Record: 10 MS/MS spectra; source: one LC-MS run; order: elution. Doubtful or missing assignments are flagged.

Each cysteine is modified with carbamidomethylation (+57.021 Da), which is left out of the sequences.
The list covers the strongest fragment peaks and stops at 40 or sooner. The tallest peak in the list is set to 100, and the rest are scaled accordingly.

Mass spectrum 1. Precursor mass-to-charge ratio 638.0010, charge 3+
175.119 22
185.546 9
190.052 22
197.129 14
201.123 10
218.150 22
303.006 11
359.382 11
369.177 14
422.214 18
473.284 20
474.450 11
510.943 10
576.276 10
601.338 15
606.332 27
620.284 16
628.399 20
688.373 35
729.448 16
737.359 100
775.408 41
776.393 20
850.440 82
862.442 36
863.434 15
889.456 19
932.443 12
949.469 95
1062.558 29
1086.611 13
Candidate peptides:
1. NAVHSEVIISSSSQNALR (99%)
What each peak is: b7 737.359, y9 949.469, b8 850.440, y7 775.408, y8 862.442, y6 688.373, y10 1062.558, y1 175.119, y4 473.284, b4 422.214, b6-H2O 620.284, y5 601.338, b7²⁺ 369.177, y9-NH3 932.443, internal IS 201.123

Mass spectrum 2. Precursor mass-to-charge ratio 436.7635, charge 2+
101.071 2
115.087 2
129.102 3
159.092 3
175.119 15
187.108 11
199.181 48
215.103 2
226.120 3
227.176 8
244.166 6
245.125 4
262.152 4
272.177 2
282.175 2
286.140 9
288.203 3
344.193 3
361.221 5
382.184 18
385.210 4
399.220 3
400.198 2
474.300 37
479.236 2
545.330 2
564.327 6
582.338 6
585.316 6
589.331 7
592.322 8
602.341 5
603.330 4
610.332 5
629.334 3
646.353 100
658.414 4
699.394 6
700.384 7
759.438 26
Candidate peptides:
1. LLGDLVSR (99%)
What each peak is: y6 646.353, a2 199.181, y4 474.300, y7 759.438, y1 175.119, internal VS 187.108, internal LGD 286.140, b2 227.176, y5 589.331, y3 361.221, y2-NH3 245.125, y2 262.152, internal GDLV 385.210, y3-NH3 344.193, b4 399.220

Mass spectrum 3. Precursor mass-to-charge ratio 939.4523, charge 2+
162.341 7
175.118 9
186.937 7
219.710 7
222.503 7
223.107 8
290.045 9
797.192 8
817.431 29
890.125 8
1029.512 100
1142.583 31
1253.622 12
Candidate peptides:
1. YSLDEQLPDWNDVKR (90%)
What each peak is: y8 1029.512, y9 1142.583, y6 817.431, y10-NH3 1253.622, y1 175.118, a2 223.107

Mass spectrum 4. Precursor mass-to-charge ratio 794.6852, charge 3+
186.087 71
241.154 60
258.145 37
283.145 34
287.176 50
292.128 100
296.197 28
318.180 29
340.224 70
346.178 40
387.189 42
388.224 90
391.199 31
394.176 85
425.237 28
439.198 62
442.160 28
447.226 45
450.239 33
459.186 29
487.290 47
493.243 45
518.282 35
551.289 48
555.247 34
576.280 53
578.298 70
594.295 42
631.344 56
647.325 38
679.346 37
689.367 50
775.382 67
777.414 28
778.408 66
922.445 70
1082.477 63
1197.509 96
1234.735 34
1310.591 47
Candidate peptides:
1. ANASDIQDEQLDCFEQLEEK (90%)
What each peak is: y9 1197.509, b2 186.087, y7 922.445, y6 775.382, y8 1082.477, y10 1310.591, y3-H2O 387.189, y2-H2O 258.145, y4 518.282, b5 459.186, b5-NH3 442.160

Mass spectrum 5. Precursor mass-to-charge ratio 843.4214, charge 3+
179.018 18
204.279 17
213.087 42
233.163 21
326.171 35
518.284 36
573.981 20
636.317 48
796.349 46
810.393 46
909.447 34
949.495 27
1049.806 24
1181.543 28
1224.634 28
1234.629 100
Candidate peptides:
1. FLQEYDISNAIPDIVYEGVNTK (90%)
What each peak is: y11 1234.629, y7 810.393, b6 796.349, internal PD 213.087, y5 518.284, internal IPD 326.171, b7 909.447, b10 1181.543, a2 233.163

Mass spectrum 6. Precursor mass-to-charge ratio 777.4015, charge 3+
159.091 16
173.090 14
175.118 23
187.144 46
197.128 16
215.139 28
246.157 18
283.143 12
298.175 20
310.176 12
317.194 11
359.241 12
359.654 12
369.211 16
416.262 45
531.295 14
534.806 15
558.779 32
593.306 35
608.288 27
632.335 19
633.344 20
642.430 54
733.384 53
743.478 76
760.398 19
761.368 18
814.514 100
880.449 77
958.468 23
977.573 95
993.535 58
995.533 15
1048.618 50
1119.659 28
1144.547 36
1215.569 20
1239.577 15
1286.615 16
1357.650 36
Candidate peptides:
1. TLTAFTDSLSNSVLFTTDVAAR (90%)
What each peak is: y8 880.449, y9 993.535, y7 733.384, a2 187.144, y4 416.262, b2 215.139, y1 175.118, b3-H2O 298.175, y6 632.335, y2 246.157, b4-H2O 369.211, b2-H2O 197.128, y5 531.295, y3 317.194

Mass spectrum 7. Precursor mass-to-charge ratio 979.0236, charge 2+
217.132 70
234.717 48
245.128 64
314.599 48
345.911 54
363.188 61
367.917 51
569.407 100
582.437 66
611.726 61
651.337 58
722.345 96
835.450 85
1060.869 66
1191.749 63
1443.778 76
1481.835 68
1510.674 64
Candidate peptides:
1. TVNQAHAILSFIDAISEK (60%)
What each peak is: b7 722.345, b8 835.450, y13 1443.778, y3 363.188

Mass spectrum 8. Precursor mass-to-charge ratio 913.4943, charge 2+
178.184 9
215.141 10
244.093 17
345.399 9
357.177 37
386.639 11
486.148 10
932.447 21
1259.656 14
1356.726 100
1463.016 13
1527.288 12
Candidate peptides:
1. QDILPTILEQVIQCR (90%)
What each peak is: y11 1356.726, b3 357.177, y7 932.447, b2 244.093, y10 1259.656

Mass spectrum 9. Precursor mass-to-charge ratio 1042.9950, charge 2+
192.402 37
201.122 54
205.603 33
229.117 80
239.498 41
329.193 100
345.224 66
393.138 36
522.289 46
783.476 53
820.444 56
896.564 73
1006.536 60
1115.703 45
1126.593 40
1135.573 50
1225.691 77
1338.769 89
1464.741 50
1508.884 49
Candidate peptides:
1. VENDYESLEWLNAFLDK (90%)
What each peak is: b2 229.117, y8 1006.536, y7 820.444, a2 201.122, y9 1135.573, y12 1464.741, y4 522.289, internal NDY 393.138

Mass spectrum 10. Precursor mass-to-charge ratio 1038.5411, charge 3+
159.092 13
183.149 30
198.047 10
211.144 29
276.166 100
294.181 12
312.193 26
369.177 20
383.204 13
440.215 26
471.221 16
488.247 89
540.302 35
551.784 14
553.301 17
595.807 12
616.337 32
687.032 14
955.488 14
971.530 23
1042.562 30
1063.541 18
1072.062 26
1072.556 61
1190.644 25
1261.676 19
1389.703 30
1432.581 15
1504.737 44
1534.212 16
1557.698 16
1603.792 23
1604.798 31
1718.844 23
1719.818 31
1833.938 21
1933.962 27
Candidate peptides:
1. LADGTLWTIPITLDVDEAFANQIKPDTR (90%)
What each peak is: y2 276.166, y4 488.247, y19²⁺ 13C 1072.556, y13 1504.737, internal PITLD 540.302, y5 616.337, y14 13C 1604.798, y9 1042.562, internal IP-CO 183.149, y12 1389.703, internal IP 211.144, y19²⁺ 1072.062, b5-H2O 440.215, internal TIP 312.193, y15 1718.844, b9 971.530, y14 1603.792, y19-NH3²⁺ 1063.541, b6-H2O 553.301, y4-NH3 471.221, immonium W 159.092, internal TIP-H2O 294.181

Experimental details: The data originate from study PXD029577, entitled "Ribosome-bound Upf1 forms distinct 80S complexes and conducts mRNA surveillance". Biological source: Saccharomyces cerevisiae. RNase I-digested lysates; anti-FLAG immunopurification of ribosomes; sucrose cushion pelleting; short SDS-PAGE, in-gel trypsin digestion; nanoLC C18 reversed-phase, 60 min gradient; data-dependent HCD MS/MS on Orbitrap Fusion Lumos or Q Exactive. Sample details: method: Orbitrap Fusion Lumos, C-terminal FLAG tag dataset. The protease here was trypsin.